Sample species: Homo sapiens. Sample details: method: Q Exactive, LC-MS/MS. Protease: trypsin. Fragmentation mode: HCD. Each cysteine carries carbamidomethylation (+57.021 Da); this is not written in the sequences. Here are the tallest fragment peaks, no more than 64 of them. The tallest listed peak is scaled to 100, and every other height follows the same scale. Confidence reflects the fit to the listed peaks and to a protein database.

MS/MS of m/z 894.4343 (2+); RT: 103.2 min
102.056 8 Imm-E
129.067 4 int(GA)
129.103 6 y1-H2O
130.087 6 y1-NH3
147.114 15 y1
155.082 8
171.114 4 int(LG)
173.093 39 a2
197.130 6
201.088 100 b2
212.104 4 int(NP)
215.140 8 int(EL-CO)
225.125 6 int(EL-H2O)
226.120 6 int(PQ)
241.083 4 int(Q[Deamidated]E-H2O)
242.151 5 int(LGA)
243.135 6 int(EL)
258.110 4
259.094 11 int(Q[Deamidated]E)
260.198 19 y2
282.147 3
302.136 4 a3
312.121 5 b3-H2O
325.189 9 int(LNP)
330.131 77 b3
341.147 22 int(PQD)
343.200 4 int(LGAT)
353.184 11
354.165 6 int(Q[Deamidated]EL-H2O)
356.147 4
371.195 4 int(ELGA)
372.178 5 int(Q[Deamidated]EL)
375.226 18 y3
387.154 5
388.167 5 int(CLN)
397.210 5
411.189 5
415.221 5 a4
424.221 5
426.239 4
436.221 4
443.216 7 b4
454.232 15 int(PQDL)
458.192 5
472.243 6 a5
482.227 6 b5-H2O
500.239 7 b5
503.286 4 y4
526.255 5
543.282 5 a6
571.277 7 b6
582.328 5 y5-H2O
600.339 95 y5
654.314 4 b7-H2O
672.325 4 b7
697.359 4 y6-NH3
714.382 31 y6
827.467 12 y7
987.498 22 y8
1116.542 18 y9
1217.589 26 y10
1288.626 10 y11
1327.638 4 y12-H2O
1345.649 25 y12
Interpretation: AQ[Deamidated]ELGATECLNPQDLK, 99%
Modifications: deamidation on Q2
Elemental formula: C74H122N20O29S
Theoretical neutral mass: 1786.8407 Da
Error: +7.4 ppm
Protein's organism: Homo sapiens
Neutral mass: 1786.854 Da
Residues whose order the peaks leave open: A1-Q2